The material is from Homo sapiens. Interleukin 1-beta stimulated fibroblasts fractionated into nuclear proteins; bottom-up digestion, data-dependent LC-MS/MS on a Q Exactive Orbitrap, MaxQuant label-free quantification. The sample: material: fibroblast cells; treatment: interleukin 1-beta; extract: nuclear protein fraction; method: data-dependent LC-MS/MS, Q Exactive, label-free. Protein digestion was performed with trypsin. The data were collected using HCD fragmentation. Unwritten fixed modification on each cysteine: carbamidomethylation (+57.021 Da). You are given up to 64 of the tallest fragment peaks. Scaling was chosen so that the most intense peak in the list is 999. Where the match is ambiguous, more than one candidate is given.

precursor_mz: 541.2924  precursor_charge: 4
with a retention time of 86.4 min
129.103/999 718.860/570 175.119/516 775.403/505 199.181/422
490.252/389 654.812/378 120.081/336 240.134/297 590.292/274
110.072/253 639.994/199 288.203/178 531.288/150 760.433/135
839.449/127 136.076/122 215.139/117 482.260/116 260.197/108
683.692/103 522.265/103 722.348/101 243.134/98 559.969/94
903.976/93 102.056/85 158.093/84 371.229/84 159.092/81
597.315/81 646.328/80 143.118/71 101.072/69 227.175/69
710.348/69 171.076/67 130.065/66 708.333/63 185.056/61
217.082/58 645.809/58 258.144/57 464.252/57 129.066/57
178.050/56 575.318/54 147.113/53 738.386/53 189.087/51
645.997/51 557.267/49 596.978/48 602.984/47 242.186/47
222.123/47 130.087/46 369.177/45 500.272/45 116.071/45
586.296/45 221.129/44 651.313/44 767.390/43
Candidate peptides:
#1 LLEEKLKEAETRAEFAER: 99%
Calculated monoisotopic mass: 2161.1379 Da | Explained intensity: 59% | From protein: Tropomyosin beta chain (TPM2, P07951) | Protein positions: 227-244 | Species: Homo sapiens | Precursor neutral mass: 2161.140 Da | Stretches of unproven order: A9-E10, T11-R12, F15-E17
Ions assigned: imm E (102.056) | imm F (120.081) | y1-NH3 (158.093) | y1 (175.119) | a2 (199.181) | int. LE-CO (215.139) | b2 (227.175) | int. EK-H2O (240.134) | int. KL (242.186) | int. LE (243.134) | int. EK (258.144) | int. EKL (371.229) | y8++ (490.252) | int. LEEK (500.272) | y4 (522.265) | y14+++ (559.969) | y10++ (590.292) | y15+++ (602.984) | y11-H2O++ (645.809) | y16+++ (645.997) | y16+++ 13C (646.328) | y5 (651.313) | y11++ (654.812) | y17+++ (683.692) | y12-NH3++ (710.348) | y12++ (718.860) | y6 (722.348) | y13++ (775.403) | y14++ (839.449) | y15++ (903.976)